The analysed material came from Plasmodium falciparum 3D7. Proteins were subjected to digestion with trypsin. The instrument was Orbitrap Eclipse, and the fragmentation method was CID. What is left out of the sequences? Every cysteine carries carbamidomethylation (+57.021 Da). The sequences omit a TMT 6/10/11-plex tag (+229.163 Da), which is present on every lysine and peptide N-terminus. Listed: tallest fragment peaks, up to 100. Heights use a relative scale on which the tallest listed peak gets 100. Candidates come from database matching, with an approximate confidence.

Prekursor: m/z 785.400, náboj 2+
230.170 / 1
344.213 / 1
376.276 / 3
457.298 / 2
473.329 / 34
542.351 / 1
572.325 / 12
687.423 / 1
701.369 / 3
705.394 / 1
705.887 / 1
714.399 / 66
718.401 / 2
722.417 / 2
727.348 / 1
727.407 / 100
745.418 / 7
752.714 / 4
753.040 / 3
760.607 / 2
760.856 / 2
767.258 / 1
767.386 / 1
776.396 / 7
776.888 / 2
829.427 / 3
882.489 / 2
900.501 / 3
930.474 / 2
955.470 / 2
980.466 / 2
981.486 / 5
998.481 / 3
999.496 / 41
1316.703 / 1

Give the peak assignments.
- y1, 376.276
- y2, 473.329
- y6, 998.481
- b1, 344.213
- b2, 457.298
- b3, 572.325
- b4, 701.369
- b5, 829.427
- b6, 930.474
- y3-H3PO4, 542.351
- y6-H3PO4, 900.501
- y6-H2O, 980.466
- b7-H3PO4, 999.496
- prec-H2O++, 776.396
- prec-NH3++, 776.888
- cleaved tag, 230.170

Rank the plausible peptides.
1) NIDEQTS[Phospho]PK - 99%

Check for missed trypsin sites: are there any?
Missed sites: 0.

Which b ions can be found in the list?
b1, b2, b3, b4, b5 and b6.

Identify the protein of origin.
DNA polymerase (PF3D7_0411900, Q9U0H1), residues 595 to 603.